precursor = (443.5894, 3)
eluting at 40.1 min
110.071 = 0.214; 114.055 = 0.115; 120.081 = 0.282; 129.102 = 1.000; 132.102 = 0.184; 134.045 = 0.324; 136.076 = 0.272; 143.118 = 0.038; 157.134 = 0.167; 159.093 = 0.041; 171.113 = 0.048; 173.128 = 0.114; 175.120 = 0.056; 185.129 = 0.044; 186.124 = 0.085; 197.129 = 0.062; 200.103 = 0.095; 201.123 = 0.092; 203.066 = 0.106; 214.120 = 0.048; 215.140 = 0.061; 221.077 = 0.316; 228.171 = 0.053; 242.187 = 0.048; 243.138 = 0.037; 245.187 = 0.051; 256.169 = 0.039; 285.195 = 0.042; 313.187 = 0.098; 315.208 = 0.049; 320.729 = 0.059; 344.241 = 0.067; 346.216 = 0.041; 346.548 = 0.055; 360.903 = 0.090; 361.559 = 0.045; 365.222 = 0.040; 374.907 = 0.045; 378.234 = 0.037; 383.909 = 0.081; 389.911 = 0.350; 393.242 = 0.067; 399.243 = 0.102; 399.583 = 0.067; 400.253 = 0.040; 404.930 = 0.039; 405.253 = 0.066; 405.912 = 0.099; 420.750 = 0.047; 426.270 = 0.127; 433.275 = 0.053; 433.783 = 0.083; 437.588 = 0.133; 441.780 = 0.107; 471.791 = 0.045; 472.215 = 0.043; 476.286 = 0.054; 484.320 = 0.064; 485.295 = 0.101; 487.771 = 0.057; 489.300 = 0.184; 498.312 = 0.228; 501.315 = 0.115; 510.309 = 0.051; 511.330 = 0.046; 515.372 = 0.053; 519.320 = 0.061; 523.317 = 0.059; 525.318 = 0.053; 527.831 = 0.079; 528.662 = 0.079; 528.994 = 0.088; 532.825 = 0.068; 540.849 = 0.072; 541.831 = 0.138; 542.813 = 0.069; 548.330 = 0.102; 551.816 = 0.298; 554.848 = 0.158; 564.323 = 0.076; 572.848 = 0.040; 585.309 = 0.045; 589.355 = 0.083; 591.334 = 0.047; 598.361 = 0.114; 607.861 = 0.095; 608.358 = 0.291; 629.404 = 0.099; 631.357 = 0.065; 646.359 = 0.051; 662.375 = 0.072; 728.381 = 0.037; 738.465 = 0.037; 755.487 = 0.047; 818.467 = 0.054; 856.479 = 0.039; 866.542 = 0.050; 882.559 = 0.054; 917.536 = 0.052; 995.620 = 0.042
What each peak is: 134.05 (y1 +D), 221.08 (y2 +S), 487.77 (y8++), 551.82 (y9++ +K), 608.36 (y10++ +L), 114.06 (b1 +(+42.01)-A), 511.33 (b4 +LKR), 256.17 (b4++), 738.47 (b6 +IN), 433.78 (b7++ +K), 554.85 (b9++ +EL), 598.36 (b10++ +S), 203.07 (y2-H2O), 542.81 (y9-H2O++), 489.30 (b8-H2O++), 589.36 (b10-H2O++), 437.59 (parent-H2O+++)
ID: (+42.01)-ALKRINKELSD (prob. 99%)
Chemical formula: C57H101N17O19
Explained intensity: 25%
Cleavages seen: 8 of 10
Protein: Ubiquitin-conjugating enzyme E2 D3 (UBE2D3, P61077)
Order taken from the database: I5-N6, E8-L9

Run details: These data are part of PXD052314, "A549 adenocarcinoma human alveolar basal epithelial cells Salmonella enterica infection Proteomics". The study covers Escherichia coli and Homo sapiens. Sample details: strain: A549; material: cells. The samples were not digested with a protease. MS2 spectra: HCD, acquired on Orbitrap Exploris 480.